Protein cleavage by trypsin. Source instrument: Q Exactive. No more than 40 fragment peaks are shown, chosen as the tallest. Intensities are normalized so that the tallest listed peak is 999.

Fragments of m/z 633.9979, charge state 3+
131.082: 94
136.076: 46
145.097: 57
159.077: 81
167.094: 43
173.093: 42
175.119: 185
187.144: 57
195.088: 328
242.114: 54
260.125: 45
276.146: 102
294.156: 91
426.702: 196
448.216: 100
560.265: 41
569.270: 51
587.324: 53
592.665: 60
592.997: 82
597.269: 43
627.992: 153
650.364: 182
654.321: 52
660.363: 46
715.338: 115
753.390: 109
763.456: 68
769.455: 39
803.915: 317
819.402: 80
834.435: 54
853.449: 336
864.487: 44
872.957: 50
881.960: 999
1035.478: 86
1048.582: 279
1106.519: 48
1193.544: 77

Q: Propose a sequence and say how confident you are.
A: HGVTGERDPSTIGFSAIR
Certainty: 99%
Next best: nothing close

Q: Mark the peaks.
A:
internal-TG-CO: 131.08
internal-TG: 159.08
a2: 167.09
y1: 175.12
b2: 195.09
b3-H2O: 276.15
b3: 294.16
b8++: 426.70
b11-H2O++: 560.27
b11++: 569.27
parent-H2O+++: 627.99
y6: 650.36
b13++: 654.32
y12++: 660.36
y14++: 753.39
y15++: 803.92
y16++: 853.45
y17-H2O++: 872.96
y17++: 881.96
y10: 1048.58

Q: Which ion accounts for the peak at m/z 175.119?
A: The identity of the m/z 175.119 peak is y1: the last residue (R), charge 1+.